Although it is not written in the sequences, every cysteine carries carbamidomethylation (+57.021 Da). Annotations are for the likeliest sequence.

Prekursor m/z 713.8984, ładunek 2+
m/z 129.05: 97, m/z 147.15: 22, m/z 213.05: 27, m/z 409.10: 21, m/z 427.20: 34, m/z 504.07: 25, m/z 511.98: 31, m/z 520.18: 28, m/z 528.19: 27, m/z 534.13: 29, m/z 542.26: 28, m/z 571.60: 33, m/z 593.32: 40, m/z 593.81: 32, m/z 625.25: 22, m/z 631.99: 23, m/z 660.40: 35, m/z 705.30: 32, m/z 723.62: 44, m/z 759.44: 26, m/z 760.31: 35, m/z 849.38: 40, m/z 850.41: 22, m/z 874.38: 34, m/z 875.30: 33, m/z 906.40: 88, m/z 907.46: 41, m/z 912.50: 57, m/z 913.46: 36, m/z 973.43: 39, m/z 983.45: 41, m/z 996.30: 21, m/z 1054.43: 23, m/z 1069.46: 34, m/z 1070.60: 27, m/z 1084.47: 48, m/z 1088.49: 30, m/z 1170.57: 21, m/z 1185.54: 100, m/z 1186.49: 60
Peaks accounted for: 147.15 (y1 +K) | 660.40 (y6) | 759.44 (y7 +V) | 874.38 (y8 +D) | 973.43 (y9 +V) | 1088.49 (y10 +D) | 1185.54 (y11 +P) | 593.32 (y11^2+) | 129.05 (y1-H2O) | 542.26 (y5-NH3) | 705.30 (precursor-H2O^2+) | 1186.49 (y11 13C)
Peptide call: LKPDVDVTQGNIK, high, 99%
Backbone bonds with an ion: 7 of 12 | Protein match: ATP-binding region, ATPase-like (Tery_4127, Q10X89) | Location: 268-280 | Taxon: Trichodesmium erythraeum | Neutral mass: 1425.782 Da

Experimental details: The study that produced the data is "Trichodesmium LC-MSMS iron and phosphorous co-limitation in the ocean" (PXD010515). Organism of origin: Trichodesmium erythraeum IMS101. Sample conditions: strain: IMS101. The protein sample was treated with trypsin for digestion. The spectra were recorded on Orbitrap Fusion. The fragment scans are low resolution (about ±0.5 m/z).